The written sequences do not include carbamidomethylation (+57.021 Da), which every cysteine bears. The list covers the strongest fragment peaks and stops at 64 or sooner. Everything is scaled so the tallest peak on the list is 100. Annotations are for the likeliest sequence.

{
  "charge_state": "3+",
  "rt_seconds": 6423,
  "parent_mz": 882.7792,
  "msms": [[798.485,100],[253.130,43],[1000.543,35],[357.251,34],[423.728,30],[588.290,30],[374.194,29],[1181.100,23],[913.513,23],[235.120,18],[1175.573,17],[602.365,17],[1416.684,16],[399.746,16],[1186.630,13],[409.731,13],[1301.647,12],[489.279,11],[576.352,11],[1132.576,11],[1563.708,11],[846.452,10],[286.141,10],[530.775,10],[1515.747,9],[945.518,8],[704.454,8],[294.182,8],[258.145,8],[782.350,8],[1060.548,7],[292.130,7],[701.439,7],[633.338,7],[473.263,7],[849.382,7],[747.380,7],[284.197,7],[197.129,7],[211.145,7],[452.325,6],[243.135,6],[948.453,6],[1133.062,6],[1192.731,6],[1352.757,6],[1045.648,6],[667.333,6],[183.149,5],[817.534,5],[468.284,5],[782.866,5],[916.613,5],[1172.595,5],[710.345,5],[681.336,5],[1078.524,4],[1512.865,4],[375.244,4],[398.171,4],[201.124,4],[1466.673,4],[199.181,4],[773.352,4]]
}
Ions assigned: y(4) (489.28); y(5) +L (602.37); y(6) +V (701.44); y(7) +P (798.49); y(7)++ (399.75); y(8) +D (913.51); y(9) +S (1000.54); y(10) +W (1186.63); y(11) +D (1301.65); y(12) +D (1416.68); y(13) +V (1515.75); y(20)++ (1132.58); y(21)++ +P (1181.10); b(3) +DGL (286.14); y(21)-NH3++ (1172.60); a(3) (258.15); int LP-CO (183.15); int PV (197.13); int VT (201.12); int LP (211.15); int PPV (294.18); int PPVTTH (633.34)
Possible identities:
* DGLPPVTTHNVVDDWSDPVLNSIR, 99%
Modified residues: none; Molecular formula: C116H180N32O39; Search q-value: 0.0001

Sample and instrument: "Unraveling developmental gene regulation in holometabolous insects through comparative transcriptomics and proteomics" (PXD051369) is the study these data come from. In terms of species, the sample is from Bombyx mori. Recorded for this sample: material: whole animal; time: egg, freshly laid (white); stage: egg. The protease here was trypsin. Spectra were recorded on Orbitrap Exploris 480 using HCD fragmentation.